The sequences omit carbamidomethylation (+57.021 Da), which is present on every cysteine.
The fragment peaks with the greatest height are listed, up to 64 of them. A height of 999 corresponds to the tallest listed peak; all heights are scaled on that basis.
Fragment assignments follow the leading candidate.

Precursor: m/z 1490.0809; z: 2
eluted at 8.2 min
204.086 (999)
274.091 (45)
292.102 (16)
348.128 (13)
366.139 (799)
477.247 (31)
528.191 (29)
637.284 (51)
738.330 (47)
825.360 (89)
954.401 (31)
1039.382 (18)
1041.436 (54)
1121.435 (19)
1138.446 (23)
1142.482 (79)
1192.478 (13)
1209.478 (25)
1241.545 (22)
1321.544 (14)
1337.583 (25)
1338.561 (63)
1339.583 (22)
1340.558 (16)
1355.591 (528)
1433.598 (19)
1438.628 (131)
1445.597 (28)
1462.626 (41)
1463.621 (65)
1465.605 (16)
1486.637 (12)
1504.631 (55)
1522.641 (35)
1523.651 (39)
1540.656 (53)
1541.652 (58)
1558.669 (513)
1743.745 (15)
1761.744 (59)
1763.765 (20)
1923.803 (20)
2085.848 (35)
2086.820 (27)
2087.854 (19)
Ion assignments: HexNAc oxonium 204.09; HexHexNAc oxonium 366.14; y4 477.25; Hex2HexNAc oxonium 528.19; y5 637.28; y6 738.33; y7 825.36; y8 954.40; b9 1039.38; y9 1041.44; b10-NH3 1121.44; b10 1138.45; y10 1142.48; b11-NH3 1192.48; b11 1209.48; y11 1241.55; Y0 1355.59; Y1 1558.67; Y2 1761.74; Y3 1923.80; Y4 2085.85
ID: NVTSESTCCVAK, glycosylated (about 1623 Da of glycan, composition uncertain), taking the precursor as the M+1 isotope peak
Confidence: very likely
Observed mass: 2978.147 Da

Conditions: This one is from Homo sapiens. Formulations dissolved in 50 mM TEAB, reduced with DTT, alkylated with iodoacetamide, trypsin-digested overnight; LC-MS/MS on a Q Exactive. The proteins underwent trypsin digestion. The instrument was Q Exactive, and the fragmentation method was HCD.